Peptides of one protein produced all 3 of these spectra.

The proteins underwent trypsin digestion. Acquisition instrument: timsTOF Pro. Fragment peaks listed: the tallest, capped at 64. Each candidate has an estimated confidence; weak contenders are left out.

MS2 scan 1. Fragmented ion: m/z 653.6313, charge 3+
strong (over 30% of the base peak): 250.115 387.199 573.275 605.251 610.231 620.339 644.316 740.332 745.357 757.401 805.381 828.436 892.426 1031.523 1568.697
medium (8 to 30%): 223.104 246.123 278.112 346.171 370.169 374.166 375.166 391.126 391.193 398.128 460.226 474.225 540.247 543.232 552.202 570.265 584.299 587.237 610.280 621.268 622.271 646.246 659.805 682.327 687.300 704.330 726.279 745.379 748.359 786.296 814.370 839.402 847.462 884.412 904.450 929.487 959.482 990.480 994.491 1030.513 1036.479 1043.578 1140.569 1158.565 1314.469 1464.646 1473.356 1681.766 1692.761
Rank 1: NYLSYC(cam)QAMAHSC(cam)LIK - secure
Ion assignments:
a2 250.115
b2 278.112
b3-NH3 374.166
b3 391.193
y5 620.339
y11 2+ 659.805
y6 757.401
y7 828.436
y8 959.482
y9 1030.513
y10-H2O 1140.569
y10 1158.565
y12-NH3 1464.646
y13 1568.697
y14 1681.766

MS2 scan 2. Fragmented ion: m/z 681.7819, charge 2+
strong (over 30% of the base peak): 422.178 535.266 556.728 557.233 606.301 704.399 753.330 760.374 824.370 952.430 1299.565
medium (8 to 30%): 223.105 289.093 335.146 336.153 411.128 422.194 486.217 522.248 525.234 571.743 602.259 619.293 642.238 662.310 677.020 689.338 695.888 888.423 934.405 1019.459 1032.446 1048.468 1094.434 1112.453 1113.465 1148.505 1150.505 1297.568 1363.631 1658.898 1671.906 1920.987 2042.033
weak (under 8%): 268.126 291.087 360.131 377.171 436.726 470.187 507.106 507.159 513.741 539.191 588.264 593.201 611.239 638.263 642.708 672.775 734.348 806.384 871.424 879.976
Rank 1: SYC(cam)QAM(ox)ALSC(cam)R - secure
Ion assignments:
a2 223.105
internal C(cam)Q 289.093
y2 335.146
internal C(cam)QA 360.131
y6 2+ 377.171
b3 411.128
y3 422.178
y4 535.266
b4 539.191
y9 2+ 556.728
y9 2+ isotope 557.233
b5-NH3 593.201
y5 606.301
y10 2+ 638.263
precursor-H2O 2+ 672.775
y6-CH4SO 689.338
y6 753.330
y7-CH4SO 760.374
y7 824.370
y8-CH4SO 888.423
y8-H2O 934.405
y8 952.430
y9-H2O 1094.434
y9 1112.453
y9 isotope 1113.465

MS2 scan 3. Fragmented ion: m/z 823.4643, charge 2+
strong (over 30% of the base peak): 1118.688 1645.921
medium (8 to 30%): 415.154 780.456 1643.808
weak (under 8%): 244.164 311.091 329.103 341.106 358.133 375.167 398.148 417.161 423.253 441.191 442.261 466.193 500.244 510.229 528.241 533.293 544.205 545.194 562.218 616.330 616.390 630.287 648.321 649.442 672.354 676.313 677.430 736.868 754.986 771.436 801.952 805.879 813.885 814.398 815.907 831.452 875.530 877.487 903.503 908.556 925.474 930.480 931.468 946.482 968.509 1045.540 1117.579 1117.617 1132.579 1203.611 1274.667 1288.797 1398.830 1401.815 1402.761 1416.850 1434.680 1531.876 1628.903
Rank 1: NDQGIPLKPQLPTPK - secure
Ion assignments:
y2 244.164
b3-NH3 341.106
b3 358.133
b4 415.154
y4 442.261
a5 500.244
b5-H2O 510.229
b5 528.241
y11 2+ 616.390
internal PLKPQL 677.430
y7 780.456
y8 908.556
b9-NH3 946.482
y10 1118.688
y12 1288.797
y13-H2O 1398.830
b13 1402.761
y13 1416.850
y14 1531.876
precursor 1645.921

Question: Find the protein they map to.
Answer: trypsin (cfi, A0A8D0DBK5, Sander lucioperca).

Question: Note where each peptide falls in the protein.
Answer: NYLSYCQAMAHSCLIK (105-120), NDQGIPLKPQLPTPK (324-338), SYCQAMALSCR (403-413).

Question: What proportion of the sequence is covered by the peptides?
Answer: 42 of 920 residues covered (5%).